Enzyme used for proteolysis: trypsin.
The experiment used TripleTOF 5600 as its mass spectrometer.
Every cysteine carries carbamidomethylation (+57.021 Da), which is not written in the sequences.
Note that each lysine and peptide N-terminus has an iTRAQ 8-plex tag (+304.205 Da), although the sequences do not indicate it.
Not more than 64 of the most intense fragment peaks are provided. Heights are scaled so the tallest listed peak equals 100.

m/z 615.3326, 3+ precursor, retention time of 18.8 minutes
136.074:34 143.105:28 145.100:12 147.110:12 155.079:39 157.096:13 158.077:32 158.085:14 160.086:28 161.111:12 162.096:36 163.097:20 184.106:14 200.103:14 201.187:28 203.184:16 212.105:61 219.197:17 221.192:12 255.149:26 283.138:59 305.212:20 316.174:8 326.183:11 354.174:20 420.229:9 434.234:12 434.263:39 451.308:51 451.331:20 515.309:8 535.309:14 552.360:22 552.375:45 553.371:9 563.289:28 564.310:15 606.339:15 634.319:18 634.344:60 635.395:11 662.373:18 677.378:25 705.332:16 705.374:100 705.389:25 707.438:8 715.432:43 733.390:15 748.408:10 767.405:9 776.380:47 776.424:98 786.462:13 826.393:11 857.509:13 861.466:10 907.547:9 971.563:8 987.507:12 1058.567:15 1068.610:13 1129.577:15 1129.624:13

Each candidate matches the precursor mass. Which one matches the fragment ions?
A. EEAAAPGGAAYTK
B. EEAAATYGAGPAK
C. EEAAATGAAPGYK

A, i.e. EEAAAPGGAAYTK. Matched fragment ions of the b and y series: 13 for A, 6 for B and 6 for C.

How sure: firm, 99%
Fragment ions: [(552.360, "y_2"), (715.432, "y_3"), (786.462, "y_4"), (857.509, "y_5"), (971.563, "y_7"), (1068.610, "y_8"), (434.263, "b_1"), (563.289, "b_2"), (634.344, "b_3"), (705.374, "b_4"), (776.424, "b_5"), (987.507, "b_8"), (1129.577, "b_10"), (535.309, "a_2"), (606.339, "a_3"), (677.378, "a_4"), (200.103, "internal GAA"), (212.105, "internal PGG"), (136.074, "imm Y"), (305.212, "tag ion")]